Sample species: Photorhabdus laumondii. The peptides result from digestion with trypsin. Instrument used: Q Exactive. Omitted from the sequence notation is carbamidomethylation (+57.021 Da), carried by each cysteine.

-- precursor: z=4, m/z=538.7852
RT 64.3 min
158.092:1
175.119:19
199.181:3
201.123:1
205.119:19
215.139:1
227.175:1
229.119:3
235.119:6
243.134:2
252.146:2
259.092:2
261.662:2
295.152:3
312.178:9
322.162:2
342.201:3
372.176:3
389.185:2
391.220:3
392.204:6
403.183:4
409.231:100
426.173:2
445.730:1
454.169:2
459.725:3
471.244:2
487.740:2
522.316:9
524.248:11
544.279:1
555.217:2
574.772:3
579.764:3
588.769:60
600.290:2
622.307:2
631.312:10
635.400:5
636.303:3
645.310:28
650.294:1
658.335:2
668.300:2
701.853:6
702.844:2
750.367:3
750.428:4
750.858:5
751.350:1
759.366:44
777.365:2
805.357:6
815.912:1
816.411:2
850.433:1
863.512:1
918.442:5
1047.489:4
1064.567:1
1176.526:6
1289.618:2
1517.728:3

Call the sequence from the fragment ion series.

Since the precursor at m/z 538.7852 has charge 4+, its neutral mass is 2151.112 Da.

Take water plus a proton (19.018) as the start and read the y series from the C-terminus:
y1 175.119: +156.101 = R
y2 312.178: +137.059 = H
y3 409.231: +97.053 = P
y4 522.316: +113.085 = L/I
y5 635.400: +113.084 = L/I
y6 750.428: +115.028 = D
y7 863.512: +113.084 = L/I
From the final y ion to the full peptide (MH+): 1288.61 = an unassigned stretch

In the b series, reading runs from the N-terminus and begins at a proton (1.007):
b? 454.169: +453.162 = an unassigned stretch
b? 555.217: +101.048 = T
b? 668.300: +113.083 = L/I
b? 805.357: +137.057 = H
b? 918.442: +113.085 = L/I
b? 1047.489: +129.047 = E
b? 1176.526: +129.037 = E
b? 1289.618: +113.092 = L/I
b? 1517.728: +228.110 = a gap (could be D + L/I, or E + V, or M + P, in either order)

What the steps support is [gap 453.162]TLHLEELLDLLPHR; they leave the rest open. Each L may be isoleucine.

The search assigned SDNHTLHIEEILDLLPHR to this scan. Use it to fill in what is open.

- SDNH: calculated 453.161, observed 453.162
Total: 2151.107 Da calculated, 2151.112 Da from the precursor.

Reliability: confident, 99%
Peak annotations: 175.119 (y1), 312.178 (y2), 409.231 (y3), 205.119 (y3^2), 522.316 (y4), 261.662 (y4^2), 635.400 (y5), 750.428 (y6), 863.512 (y7), 454.169 (b4), 555.217 (b5), 668.300 (b6), 805.357 (b7), 403.183 (b7^2), 918.442 (b8), 459.725 (b8^2), 1047.489 (b9), 524.248 (b9^2), 1176.526 (b10), 588.769 (b10^2), 1289.618 (b11), 645.310 (b11^2), 701.853 (b12^2), 1517.728 (b13), 759.366 (b13^2), 815.912 (b14^2), 544.279 (b14^3), 158.092 (y1-17), 295.152 (y2-17), 391.220 (y3-18), 392.204 (y3-17), 650.294 (b6-18), 579.764 (b10-18^2), 636.303 (b11-18^2), 750.367 (b13-18^2), 750.858 (b13-17^2), 426.173 (a4), 777.365 (a7), 199.181 (internal IL-28), 201.123 (internal LD-28), 215.139 (internal TL), 227.175 (internal IL), 229.119 (internal LD), 235.119 (internal PH), 243.134 (internal IE), 259.092 (internal EE), 342.201 (internal ILD), 372.176 (internal IEE), 471.244 (internal EILD), 751.350 (b13-17^2 M+1), 816.411 (b14^2 M+1)